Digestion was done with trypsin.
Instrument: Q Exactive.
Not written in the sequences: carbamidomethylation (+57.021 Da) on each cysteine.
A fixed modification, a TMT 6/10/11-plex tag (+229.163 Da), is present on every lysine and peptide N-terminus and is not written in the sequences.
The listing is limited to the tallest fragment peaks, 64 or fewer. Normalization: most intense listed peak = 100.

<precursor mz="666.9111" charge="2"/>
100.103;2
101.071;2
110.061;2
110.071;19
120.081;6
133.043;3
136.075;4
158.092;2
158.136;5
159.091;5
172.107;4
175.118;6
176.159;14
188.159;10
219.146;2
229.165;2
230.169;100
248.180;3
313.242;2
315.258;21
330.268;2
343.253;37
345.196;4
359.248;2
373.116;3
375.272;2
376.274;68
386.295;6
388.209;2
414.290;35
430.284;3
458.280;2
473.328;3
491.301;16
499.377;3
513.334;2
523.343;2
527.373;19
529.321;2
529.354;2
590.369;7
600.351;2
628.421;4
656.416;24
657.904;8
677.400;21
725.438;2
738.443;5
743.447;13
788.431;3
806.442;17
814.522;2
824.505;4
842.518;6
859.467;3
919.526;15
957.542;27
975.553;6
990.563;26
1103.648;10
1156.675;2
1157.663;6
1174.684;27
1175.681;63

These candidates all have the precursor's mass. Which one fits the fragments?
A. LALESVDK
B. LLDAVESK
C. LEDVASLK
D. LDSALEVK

The answer is A. The matched b and y ions number 14 for A, 4 for B, 4 for C and 5 for D.

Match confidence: confident, 99%
Identified fragments: 230.17 whole tag | 315.26 a1 | 343.25 b1 | 359.25 y1-NH3 | 376.27 y1 | 386.30 a2 | 414.29 b2 | 491.30 y2 | 499.38 a3 | 527.37 b3 | 590.37 y3 | 628.42 a4 | 656.42 b4 | 657.90 prec-H2O^2 | 677.40 y4 | 725.44 b5-H2O | 743.45 b5 | 788.43 y5-H2O | 806.44 y5 | 814.52 a6 | 824.51 b6-H2O | 842.52 b6 | 919.53 y6 | 957.54 b7 | 990.56 y7